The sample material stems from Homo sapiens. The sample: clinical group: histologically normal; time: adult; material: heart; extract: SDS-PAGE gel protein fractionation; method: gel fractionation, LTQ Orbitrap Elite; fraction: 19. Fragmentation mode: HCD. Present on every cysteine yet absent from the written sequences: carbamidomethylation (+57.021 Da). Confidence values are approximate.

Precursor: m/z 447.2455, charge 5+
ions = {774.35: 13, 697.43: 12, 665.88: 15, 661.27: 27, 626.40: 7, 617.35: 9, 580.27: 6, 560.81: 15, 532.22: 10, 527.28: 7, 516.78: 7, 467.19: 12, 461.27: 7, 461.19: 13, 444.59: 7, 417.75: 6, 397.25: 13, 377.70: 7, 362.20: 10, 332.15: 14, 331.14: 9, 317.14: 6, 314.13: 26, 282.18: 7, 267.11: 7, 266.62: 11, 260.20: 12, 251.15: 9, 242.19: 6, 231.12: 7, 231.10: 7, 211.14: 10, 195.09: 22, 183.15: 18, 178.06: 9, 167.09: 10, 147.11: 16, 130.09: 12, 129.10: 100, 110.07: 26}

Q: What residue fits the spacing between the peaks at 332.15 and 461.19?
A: The observed gap, 129.04, agrees with the residue mass of glutamate (E), 129.04.

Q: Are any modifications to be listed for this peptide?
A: No, nothing to report.

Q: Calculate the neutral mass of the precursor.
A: The expression (m/z − 1.00728) × 5 evaluates to 2231.191 Da.

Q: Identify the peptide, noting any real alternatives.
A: GHHEAEIKPLAQSHATKHKI, probability 0.99

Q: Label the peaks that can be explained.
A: 110.07 [immonium H] | 167.09 [a2] | 183.15 [internal PL-CO] | 195.09 [b2] | 211.14 [internal PL] | 231.10 [b4 2+] | 242.19 [y2-H2O] | 260.20 [y2] | 266.62 [b5 2+] | 267.11 [internal HE] | 282.18 [internal PLA] | 314.13 [b3-H2O] | 331.14 [b6 2+] | 332.15 [b3] | 397.25 [y3] | 417.75 [y7 2+] | 461.19 [b4] | 461.27 [y8 2+] | 467.19 [internal HEAE] | 516.78 [y9-NH3 2+] | 532.22 [b5] | 560.81 [y10 2+] | 617.35 [y11 2+] | 626.40 [y5] | 661.27 [b6] | 665.88 [y12 2+] | 697.43 [y6] | 774.35 [b7]